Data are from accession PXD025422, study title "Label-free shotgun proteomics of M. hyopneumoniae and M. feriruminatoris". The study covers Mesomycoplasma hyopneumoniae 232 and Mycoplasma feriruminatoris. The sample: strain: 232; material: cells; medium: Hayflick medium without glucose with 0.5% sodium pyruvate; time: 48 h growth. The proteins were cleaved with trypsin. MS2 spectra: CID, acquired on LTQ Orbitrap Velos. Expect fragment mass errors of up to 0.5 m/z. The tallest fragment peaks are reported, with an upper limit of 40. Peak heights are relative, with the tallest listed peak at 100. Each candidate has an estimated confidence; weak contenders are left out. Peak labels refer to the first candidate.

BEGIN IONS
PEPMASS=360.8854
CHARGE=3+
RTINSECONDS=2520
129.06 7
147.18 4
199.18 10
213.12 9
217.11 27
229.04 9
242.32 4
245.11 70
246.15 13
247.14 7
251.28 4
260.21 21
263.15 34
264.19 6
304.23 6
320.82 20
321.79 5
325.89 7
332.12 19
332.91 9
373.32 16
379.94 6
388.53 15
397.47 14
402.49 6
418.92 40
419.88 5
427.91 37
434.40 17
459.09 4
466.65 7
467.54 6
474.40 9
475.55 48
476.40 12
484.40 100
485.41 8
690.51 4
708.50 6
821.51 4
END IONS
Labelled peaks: y1 = 147.18, y2 = 260.21, y3 = 373.32, y4 = 474.40, y7++ = 427.91, y8++ = 484.40, b5++ = 304.23, b6 = 708.50, b7 = 821.51, y1-H2O = 129.06, y2-H2O = 242.32, y7-H2O++ = 418.92, y8-H2O++ = 475.55, b7-H2O++ = 402.49, a2 = 199.18
Matches:
1. LIHENTLLK (confidence 99%)
PTMs: none; Precursor error: +0.4 ppm; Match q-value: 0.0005; Protein match: ATP synthase gamma chain (mhp480, Q600H5); Taxon: Mesomycoplasma hyopneumoniae; Neutral mass: 1079.634 Da; Order not fixed by the main ion series: H3-N5